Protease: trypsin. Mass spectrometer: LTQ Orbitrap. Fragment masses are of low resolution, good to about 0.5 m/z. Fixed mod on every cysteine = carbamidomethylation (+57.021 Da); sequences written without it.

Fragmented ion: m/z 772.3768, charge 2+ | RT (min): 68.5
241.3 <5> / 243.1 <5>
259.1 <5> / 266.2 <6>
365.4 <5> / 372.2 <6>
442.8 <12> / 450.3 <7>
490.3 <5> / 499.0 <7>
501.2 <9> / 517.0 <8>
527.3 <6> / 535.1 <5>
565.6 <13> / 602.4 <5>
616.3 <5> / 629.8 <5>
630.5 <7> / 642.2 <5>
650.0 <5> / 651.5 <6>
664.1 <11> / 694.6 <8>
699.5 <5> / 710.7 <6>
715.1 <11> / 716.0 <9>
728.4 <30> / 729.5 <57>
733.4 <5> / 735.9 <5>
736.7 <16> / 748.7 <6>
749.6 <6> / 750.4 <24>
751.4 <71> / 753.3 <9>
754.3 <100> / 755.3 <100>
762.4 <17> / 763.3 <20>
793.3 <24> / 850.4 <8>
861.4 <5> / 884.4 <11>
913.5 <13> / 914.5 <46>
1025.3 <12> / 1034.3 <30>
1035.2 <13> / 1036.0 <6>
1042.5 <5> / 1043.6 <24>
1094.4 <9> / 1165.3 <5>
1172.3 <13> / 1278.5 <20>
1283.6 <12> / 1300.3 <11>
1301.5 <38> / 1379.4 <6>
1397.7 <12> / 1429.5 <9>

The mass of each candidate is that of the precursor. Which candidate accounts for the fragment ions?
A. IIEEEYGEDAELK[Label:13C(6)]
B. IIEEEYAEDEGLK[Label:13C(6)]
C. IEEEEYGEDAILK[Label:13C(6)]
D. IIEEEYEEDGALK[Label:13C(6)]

C, namely IEEEEYGEDAILK[Label:13C(6)]. Matched b and y ions: 4 for A, 3 for B, 20 for C and 4 for D.

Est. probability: 99%
Peak assignments:
m/z 751.4: y7
m/z 914.5: y8
m/z 1301.5: y11
m/z 793.3: b6
m/z 1043.6: y9
m/z 1278.5: b11
m/z 763.3: precursor-H2O^2
m/z 565.6: y5
m/z 1283.6: y11-H2O
m/z 501.2: b4
m/z 1094.4: b9
m/z 694.6: y6
m/z 850.4: b7
m/z 450.3: y4
m/z 372.2: b3
m/z 651.5: y11^2
m/z 266.2: y2
m/z 733.4: y7-H2O
m/z 1165.3: b10
m/z 602.4: a5
m/z 243.1: b2